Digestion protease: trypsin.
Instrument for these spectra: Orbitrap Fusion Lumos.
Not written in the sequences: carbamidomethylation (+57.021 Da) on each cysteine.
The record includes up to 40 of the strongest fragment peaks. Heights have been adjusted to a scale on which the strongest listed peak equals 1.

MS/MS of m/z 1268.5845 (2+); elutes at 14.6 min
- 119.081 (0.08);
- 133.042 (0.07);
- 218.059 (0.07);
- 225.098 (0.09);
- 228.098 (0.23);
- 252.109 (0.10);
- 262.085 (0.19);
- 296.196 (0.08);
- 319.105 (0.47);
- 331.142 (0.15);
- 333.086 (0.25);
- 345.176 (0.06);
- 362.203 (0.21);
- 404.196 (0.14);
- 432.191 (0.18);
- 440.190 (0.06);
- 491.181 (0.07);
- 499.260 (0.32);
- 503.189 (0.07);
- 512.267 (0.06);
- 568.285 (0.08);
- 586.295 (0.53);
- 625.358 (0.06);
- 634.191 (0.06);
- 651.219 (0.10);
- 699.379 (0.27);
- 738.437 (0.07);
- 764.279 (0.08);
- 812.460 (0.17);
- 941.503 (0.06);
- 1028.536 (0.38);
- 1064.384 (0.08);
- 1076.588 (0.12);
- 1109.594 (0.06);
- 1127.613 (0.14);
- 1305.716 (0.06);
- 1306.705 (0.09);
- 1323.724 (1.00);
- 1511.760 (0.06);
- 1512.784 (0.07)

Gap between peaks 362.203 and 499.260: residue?
The gap equals 137.057 and corresponds to histidine (H), which has a residue mass of 137.059.

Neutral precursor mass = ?
Computed: 2535.154 Da. Method: (m/z − 1.00728) × 2.

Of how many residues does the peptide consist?
23 residues in total.

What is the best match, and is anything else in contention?
TCGLCGDFNGMPVVSELLSHNTK
Match probability: 0.99

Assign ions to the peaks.
133.042 C(cam) immonium, 218.059 internal CG, 225.098 internal SH, 252.109 internal HN, 262.085 b(2), 296.196 internal PVV, 319.105 b(3), 331.142 internal CGL, 333.086 internal CGD, 345.176 y(3)-NH3, 362.203 y(3), 404.196 a(4), 432.191 b(4), 440.190 internal SHNT, 499.260 y(4), 512.267 internal PVVSE, 568.285 y(5)-H2O, 586.295 y(5), 625.358 internal PVVSEL, 699.379 y(6), 812.460 y(7), 941.503 y(8), 1028.536 y(9), 1064.384 b(10)-H2O, 1109.594 y(10)-H2O, 1127.613 y(10), 1305.716 y(12)-H2O, 1306.705 y(12)-NH3, 1323.724 y(12)

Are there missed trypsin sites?
It has none.